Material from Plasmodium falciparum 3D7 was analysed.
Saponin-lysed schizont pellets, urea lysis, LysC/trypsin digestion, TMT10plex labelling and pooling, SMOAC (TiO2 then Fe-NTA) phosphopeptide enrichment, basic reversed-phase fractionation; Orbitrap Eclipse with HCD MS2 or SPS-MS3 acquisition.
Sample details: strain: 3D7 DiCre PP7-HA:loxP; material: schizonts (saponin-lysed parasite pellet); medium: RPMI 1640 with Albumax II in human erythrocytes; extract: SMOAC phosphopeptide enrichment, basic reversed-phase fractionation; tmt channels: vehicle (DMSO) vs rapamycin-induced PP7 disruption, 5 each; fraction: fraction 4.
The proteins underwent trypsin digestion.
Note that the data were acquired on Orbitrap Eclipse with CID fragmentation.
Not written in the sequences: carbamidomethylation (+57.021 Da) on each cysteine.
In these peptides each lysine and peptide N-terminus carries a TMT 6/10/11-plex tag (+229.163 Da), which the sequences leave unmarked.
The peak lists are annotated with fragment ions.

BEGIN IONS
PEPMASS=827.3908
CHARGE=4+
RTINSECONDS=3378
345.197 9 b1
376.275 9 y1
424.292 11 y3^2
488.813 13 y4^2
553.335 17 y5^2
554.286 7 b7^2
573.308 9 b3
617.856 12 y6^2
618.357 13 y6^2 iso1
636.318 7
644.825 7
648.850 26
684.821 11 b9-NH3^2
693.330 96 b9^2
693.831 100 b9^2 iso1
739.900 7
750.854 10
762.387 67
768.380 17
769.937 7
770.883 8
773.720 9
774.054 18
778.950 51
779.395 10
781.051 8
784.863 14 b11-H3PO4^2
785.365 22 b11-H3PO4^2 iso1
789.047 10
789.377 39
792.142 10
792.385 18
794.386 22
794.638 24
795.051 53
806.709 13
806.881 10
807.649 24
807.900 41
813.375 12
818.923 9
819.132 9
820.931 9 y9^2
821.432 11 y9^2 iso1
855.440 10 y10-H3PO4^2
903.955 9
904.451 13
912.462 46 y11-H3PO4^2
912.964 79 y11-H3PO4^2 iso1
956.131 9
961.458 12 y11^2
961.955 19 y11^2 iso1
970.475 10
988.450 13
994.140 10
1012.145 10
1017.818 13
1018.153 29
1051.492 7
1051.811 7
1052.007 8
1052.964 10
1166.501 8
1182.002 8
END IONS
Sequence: DVERNTYYDNS(ph)YNEEEENKK
Est. probability: 0.99
Modified residues: phosphorylation on S11 | Chemical formula: C130[13C]12H216N32[15N]3O53P | Calculated mass: 3305.5334 Da | Bond coverage: 10 of 19 | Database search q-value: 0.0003 | Source protein: Pre-mRNA-processing ATP-dependent RNA helicase PRP5, putative (PF3D7_0508700, Q8I416) | Residues: 52-71 | Observed mass: 3305.534 Da